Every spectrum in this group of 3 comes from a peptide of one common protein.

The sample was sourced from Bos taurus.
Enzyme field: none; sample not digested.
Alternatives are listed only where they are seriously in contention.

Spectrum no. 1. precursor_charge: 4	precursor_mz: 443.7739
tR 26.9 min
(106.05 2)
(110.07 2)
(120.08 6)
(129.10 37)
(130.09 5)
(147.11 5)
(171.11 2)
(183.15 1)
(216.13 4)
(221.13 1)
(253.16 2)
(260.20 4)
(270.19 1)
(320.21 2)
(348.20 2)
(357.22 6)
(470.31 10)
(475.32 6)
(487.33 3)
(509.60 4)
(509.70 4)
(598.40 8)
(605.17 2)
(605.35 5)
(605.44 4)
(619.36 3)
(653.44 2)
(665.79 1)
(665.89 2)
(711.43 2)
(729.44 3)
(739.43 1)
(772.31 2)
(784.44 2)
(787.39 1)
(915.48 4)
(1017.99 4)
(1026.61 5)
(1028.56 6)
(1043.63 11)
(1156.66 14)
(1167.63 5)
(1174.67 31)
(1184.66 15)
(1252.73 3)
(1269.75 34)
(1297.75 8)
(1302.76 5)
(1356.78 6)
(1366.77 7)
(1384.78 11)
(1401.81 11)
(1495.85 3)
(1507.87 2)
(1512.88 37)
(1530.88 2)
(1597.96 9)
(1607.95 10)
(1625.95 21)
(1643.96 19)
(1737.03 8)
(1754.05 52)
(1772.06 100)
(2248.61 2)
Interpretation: LRSLKMQRNGISKLK, probability 99%
Labelled peaks: 1772.06 parent | 1512.88 b13 | 129.10 y1-18 | 1269.75 a11 | 1174.67 y10 | 1625.95 b14 | 1184.66 b10 | 1156.66 y10-18 | 1384.78 b12 | 1043.63 y9 | 470.31 b4 | 1607.95 b14-18 | 1597.96 a14 | 1297.75 b11 | 598.40 b5 | 1366.77 b12-18 | 475.32 y4 | 1356.78 a12 | 357.22 b3 | 1302.76 y11 | 147.11 y1 | 1167.63 b10-17 | 1026.61 y9-17 | 130.09 y1-17 | 260.20 y2 | 1495.85 b13-17 | 729.44 b6 | 253.16 b2-17 | 711.43 b6-18 | 270.19 b2

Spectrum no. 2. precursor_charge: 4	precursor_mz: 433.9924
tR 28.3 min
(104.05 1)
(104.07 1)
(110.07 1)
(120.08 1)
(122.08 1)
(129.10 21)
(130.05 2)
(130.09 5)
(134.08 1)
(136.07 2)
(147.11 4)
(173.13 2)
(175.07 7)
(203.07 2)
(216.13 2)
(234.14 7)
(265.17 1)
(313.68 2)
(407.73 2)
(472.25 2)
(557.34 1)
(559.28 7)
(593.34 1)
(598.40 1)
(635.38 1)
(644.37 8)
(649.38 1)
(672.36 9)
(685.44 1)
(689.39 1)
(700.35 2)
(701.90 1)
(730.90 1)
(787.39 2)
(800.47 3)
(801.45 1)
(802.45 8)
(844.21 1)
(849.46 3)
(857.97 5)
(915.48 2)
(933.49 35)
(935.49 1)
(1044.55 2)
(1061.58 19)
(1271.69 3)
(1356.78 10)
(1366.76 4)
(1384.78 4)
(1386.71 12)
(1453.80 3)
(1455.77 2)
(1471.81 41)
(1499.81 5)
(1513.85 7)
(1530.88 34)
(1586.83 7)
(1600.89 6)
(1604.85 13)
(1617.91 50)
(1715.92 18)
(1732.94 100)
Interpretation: DSLRSLKMQRNGISK, probability 99%
Labelled peaks: 1732.94 parent | 1617.91 y14 | 1471.81 a13 | 933.49 y8 | 1530.88 y13 | 129.10 y1-18 | 1061.58 y9 | 1386.71 b12 | 672.36 b6 | 802.45 y7 | 644.37 a6 | 234.14 y2 | 1586.83 b14 | 175.07 a2 | 1513.85 y13-17 | 559.28 b5 | 1600.89 y14-17 | 130.09 y1-17 | 1499.81 b13 | 147.11 y1 | 800.47 b7 | 203.07 b2 | 216.13 y2-18 | 472.25 b4 | 915.48 y8-18 | 1044.55 y9-17 | 104.05 M immonium

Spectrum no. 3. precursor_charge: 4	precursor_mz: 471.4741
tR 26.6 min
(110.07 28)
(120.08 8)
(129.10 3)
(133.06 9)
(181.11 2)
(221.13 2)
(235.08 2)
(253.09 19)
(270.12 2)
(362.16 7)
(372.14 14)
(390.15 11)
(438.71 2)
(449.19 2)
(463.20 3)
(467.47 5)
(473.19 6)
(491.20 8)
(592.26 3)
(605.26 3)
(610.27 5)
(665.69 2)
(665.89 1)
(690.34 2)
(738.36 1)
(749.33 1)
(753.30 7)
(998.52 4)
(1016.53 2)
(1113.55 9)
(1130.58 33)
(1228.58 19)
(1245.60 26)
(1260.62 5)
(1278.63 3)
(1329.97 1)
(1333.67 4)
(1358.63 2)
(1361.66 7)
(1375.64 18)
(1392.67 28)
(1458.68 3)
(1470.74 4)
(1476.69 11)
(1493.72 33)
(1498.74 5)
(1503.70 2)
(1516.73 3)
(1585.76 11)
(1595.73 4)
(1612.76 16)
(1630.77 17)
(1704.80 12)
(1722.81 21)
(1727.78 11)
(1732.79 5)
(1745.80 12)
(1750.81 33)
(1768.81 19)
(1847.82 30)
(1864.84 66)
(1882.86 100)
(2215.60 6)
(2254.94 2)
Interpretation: HDHTFDFSRTRNVHN, probability 99%
Labelled peaks: 1882.86 parent | 1130.58 y9 | 1750.81 b14 | 1493.72 y12 | 1392.67 y11 | 110.07 H immonium | 1245.60 y10 | 1722.81 a14 | 253.09 b2 | 1228.58 y10-17 | 1375.64 y11-17 | 1630.77 y13 | 1612.76 y13-18 | 372.14 b3-18 | 1745.80 y14 | 390.15 b3 | 1727.78 y14-18 | 1476.69 y12-17 | 1113.55 y9-17 | 133.06 y1 | 120.08 F immonium | 491.20 b4 | 753.30 b6 | 362.16 a3 | 473.19 b4-18 | 1732.79 b14-18 | 1595.73 b13-18 | 463.20 a4 | 270.12 y2 | 235.08 b2-18 | 749.33 b12-17^2+ | 738.36 y12-18^2+

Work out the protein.
Leucine-rich repeats and immunoglobulin-like domains protein 2 (LRIG2, E1BIT3).

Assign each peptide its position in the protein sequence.
DSLRSLKMQRNGISK (251-265), LRSLKMQRNGISKLK (253-267), HDHTFDFSRTRNVHN (1058-1072).

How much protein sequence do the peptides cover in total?
Coverage by residue: 32 of 1077 (3%).